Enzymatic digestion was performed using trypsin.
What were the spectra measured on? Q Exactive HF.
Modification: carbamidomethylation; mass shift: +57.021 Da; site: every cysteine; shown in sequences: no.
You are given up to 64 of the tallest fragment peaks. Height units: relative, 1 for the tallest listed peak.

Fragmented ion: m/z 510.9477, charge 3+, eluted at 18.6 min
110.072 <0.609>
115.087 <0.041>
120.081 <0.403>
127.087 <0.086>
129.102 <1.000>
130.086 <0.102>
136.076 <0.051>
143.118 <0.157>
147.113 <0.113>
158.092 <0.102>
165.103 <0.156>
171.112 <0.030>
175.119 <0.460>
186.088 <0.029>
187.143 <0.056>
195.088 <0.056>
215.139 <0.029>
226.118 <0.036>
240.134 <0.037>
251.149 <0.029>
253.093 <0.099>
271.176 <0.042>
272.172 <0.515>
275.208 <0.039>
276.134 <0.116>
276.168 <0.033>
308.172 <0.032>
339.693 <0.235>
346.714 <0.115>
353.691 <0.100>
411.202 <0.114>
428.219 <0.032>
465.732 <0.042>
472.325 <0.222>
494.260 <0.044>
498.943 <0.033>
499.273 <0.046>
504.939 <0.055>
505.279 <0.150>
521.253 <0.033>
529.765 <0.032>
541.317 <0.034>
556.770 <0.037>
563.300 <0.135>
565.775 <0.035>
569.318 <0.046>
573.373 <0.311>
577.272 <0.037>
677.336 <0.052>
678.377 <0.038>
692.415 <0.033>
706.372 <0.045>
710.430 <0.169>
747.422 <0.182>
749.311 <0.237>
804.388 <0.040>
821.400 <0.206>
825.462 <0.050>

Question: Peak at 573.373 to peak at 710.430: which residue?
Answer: A gap of 137.057 fits histidine (H), residue mass 137.059.

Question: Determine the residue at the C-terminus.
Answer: R = arginine.

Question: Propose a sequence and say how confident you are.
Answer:
1) GLRNQHDHTALLR	near certain, 99%

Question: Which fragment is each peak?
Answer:
immonium H 110.072
a2 143.118
y1-NH3 158.092
b2 171.112
y1 175.119
internal HD 253.093
y2-NH3 271.176
y6-H2O^2+ 346.714
b6^2+ 353.691
b7^2+ 411.202
y4 472.325
precursor-H2O^3+ 504.939
precursor-NH3^3+ 505.279
b9-H2O^2+ 521.253
a5 541.317
b10-H2O^2+ 556.770
b10^2+ 565.775
b5 569.318
y5 573.373
a6 678.377
y6-H2O 692.415
b6 706.372
y6 710.430
b7-NH3 804.388
b7 821.400
y7 825.462

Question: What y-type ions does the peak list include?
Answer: y1, y4, y5, y6 and y7.